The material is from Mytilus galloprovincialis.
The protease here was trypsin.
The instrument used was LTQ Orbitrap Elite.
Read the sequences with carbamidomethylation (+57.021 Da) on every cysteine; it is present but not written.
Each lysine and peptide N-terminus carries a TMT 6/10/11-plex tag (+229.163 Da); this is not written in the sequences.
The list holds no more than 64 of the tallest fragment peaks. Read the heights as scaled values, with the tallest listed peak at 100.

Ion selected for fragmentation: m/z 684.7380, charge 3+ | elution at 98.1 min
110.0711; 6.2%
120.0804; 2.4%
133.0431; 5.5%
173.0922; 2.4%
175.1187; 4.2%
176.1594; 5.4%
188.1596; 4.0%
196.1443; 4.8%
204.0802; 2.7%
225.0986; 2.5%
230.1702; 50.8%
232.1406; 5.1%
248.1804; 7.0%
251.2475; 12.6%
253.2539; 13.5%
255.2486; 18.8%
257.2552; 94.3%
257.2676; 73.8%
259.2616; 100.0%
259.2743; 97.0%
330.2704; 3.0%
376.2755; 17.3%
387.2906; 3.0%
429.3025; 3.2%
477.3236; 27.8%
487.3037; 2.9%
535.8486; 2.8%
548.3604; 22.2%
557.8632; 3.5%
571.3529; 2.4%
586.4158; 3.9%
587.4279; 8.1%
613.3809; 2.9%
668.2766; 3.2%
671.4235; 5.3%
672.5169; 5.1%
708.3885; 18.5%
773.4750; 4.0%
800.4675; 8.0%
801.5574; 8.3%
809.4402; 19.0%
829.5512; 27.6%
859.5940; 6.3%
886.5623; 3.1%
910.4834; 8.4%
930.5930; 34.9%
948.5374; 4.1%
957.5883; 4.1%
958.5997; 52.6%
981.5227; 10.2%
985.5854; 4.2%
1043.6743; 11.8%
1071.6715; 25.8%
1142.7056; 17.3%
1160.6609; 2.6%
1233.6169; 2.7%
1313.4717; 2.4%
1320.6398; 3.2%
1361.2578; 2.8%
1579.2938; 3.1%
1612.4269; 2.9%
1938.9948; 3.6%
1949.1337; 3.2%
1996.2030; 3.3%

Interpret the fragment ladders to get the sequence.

The precursor appears at m/z 684.7380 with charge 3+; its neutral mass is 2051.192 Da.

y fragments, read from the C-terminus, starting with one water and one proton (19.018):
y1 376.2755: +357.2577 = K(+229.16)
y2 477.3236: +101.0481 = T
y3 548.3604: +71.0368 = A
y4 708.3885: +160.0281 = C(+57.02)
y5 809.4402: +101.0517 = T
y6 910.4834: +101.0432 = T
y7 981.5227: +71.0393 = A
Whole peptide (MH+) minus the last y ion: 1070.68 = unidentified residues

b fragments, read from the N-terminus, starting with one proton (1.007):
b1 587.4279: +586.4206 = K(+229.16) with the terminal +229.16
b3 829.5512: +242.1233 = possibly E + L/I (order not shown)
b4 958.5997: +129.0485 = E
b5 1071.6715: +113.0718 = L/I
b6 1142.7056: +71.0341 = A

That gives K<242.1233>ELATTCATK; these steps do not settle the rest. L is written for L/I.

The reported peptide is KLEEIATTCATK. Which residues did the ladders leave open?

242.1233 Da is LE, whose residues add up to 242.127.
Its calculated mass is 2051.191 Da, and the precursor gives 2051.192.

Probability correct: 0.99
Ion assignments:
958.60,b4
230.17,tag ion
477.32,y2
829.55,b3
1071.67,b5
548.36,y3
809.44,y5
708.39,y4
376.28,y1
1142.71,b6
981.52,y7
910.48,y6
801.56,a3
587.43,b1
133.04,immonium C(cam)
672.52,a2
613.38,b7-H2O^2